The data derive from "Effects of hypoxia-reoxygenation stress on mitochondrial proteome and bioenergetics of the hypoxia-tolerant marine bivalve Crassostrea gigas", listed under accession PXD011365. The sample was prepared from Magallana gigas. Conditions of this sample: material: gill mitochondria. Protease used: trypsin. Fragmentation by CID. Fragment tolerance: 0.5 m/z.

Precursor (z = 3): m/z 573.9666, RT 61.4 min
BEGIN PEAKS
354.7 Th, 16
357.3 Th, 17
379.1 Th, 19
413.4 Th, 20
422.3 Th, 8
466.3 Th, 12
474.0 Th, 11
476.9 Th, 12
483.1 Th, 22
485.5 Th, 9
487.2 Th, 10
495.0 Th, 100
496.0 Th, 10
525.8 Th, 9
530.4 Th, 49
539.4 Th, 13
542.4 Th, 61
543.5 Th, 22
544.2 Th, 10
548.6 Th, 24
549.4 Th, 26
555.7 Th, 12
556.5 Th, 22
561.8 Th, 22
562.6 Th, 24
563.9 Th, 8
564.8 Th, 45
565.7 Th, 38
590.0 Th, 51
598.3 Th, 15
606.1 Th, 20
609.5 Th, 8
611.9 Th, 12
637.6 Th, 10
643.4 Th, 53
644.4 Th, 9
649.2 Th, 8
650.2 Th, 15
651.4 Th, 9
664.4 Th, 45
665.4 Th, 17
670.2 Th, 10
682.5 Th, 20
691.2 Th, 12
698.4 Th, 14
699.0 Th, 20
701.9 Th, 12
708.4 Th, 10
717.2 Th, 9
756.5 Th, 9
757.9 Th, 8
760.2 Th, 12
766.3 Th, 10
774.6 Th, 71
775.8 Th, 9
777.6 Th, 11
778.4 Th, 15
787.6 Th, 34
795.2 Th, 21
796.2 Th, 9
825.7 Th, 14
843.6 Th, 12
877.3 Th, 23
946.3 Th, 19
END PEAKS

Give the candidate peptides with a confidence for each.
IGEEFDSVSLTGQPLK, probability 99%

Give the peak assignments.
542.4	y5
643.4	y6
590.0	b11²⁺
530.4	b10-H2O²⁺
787.6	b15²⁺
543.5	y5+i
682.5	b13²⁺
357.3	y3
539.4	b10²⁺
691.2	b6
843.6	y8
644.4	y6+i
756.5	y7
485.5	y4
422.3	y8²⁺

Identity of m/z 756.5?
m/z 756.5 represents y7, namely the last 7 residues (LTGQPLK), charge 1+.

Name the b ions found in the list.
b6, b10, b11, b13 and b15.

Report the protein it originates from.
Fatty acid-binding protein, liver (A0A8W8K2V5), residues 87 to 102 (shared; other genes: 3).